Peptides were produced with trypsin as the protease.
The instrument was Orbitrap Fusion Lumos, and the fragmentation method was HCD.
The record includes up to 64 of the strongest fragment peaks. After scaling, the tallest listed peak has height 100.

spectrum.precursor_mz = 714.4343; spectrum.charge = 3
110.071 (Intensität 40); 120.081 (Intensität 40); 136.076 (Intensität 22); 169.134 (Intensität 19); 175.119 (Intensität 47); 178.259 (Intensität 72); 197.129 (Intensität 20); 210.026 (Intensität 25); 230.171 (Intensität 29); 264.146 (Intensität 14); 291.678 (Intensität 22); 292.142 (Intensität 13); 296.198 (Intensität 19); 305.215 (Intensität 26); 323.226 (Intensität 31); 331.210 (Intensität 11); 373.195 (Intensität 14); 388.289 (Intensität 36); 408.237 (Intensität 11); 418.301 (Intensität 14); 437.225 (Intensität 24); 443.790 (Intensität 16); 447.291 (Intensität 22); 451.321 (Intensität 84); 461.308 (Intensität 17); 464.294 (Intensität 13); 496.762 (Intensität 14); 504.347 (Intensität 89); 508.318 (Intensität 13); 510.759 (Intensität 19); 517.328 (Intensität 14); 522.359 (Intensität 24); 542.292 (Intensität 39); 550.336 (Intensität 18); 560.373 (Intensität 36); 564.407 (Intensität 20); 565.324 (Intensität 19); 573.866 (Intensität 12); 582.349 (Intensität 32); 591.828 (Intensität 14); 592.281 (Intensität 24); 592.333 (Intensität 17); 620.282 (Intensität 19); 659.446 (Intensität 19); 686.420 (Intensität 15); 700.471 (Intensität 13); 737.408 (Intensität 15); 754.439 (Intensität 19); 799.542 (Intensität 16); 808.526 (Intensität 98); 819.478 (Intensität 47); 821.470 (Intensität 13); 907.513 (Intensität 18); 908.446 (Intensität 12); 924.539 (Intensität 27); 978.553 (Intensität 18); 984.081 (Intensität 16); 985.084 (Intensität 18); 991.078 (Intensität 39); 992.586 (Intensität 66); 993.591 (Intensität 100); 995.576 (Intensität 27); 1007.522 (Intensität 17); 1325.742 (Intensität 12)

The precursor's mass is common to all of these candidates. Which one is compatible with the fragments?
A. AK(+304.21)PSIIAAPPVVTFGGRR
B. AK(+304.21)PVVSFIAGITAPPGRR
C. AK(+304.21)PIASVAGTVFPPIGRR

Option B: AK(+304.21)PVVSFIAGITAPPGRR. Totals of matched b and y ions: 5 for A, 14 for B and 5 for C.

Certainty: almost certain, 98%
Assignments: 504.35 -> b2, 175.12 -> y1, 819.48 -> y16++, 120.08 -> imm(F), 582.35 -> y5, 924.54 -> y9, 995.58 -> y10, 305.22 -> tag ion, 291.68 -> y5++, 296.20 -> PVV internal, 565.32 -> y5-NH3, 754.44 -> y7, 907.51 -> y9-NH3, 978.55 -> y10-NH3, 443.79 -> b6++, 984.08 -> b17++, 799.54 -> b5, 737.41 -> y7-NH3, 517.33 -> b7++, 508.32 -> b7-H2O++, 700.47 -> b4, 573.87 -> b8++, 1325.74 -> y13-NH3, 408.24 -> PPGR internal